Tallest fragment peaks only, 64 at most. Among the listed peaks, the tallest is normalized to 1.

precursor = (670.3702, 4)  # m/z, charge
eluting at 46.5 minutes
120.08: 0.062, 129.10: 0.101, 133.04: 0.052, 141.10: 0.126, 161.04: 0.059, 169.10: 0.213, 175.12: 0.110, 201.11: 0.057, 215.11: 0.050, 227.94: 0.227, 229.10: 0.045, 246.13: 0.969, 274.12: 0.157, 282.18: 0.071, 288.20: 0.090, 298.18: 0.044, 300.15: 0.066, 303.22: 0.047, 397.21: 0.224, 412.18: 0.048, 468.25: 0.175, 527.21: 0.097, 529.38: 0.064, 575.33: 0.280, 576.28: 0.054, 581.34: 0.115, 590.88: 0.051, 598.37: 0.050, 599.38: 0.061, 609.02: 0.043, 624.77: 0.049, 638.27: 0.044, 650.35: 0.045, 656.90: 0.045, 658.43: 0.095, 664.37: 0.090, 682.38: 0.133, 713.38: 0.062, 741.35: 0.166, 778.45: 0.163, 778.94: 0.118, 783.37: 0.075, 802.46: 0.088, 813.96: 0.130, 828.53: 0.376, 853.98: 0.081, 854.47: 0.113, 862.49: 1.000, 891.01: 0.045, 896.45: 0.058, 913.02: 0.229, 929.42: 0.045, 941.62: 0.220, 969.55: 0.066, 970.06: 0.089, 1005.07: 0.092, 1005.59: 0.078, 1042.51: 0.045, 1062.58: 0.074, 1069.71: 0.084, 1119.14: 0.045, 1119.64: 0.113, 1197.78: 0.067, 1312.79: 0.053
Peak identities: 175.12 [y1 +R], 303.22 [y2 +K], 529.38 [y4 +II], 658.43 [y5 +E], 828.53 [y7 +GI], 941.62 [y8 +I], 1069.71 [y9 +K], 1197.78 [y10 +Q], 599.38 [y10²⁺], 1312.79 [y11 +D], 656.90 [y11²⁺], 778.45 [y13²⁺ +NE], 813.96 [y14²⁺ +A], 862.49 [y15²⁺ +P], 575.33 [y15³⁺], 913.02 [y16²⁺ +T], 609.02 [y16³⁺], 969.55 [y17²⁺ +L], 1005.07 [y18²⁺ +A], 1062.58 [y19²⁺ +D], 1119.14 [y20²⁺ +L], 802.46 [y22³⁺ +PA], 274.12 [b2 +C[+57.0215]I], 741.35 [b7], 590.88 [y10-NH3²⁺], 853.98 [y15-NH3²⁺], 133.04 [a1], 246.13 [a2], 141.10 [PA-CO internal], 169.10 [PA internal], 282.18 [IPA internal], 300.15 [ALD internal], 397.21 [PALD internal], 412.18 [PANE internal], 468.25 [PALDA internal], 527.21 [PANED internal], 970.06 [y17²⁺ M+1], 1119.64 [y20²⁺ M+1]
Possible identities:
1) C[+57.0215]IPALDALTPANEDQKIGIEIIKR	confident
Modifications: carbamidomethylation on C1
Theoretical neutral mass: 2677.4473 Da
Error: +1.6 ppm
Share of listed intensity explained: 76%
Precursor neutral mass: 2677.452 Da
Order taken from the database: C1-I2, P3-A4, N12-E13, G18-I19

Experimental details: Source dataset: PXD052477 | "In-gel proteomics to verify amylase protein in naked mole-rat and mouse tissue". Species listed for the study: Mus musculus and Heterocephalus glaber. Experimental condition: extract: in-gel tryptic digest. Digestion protease: trypsin. Which instrument and fragmentation? Orbitrap Exploris 480 and HCD.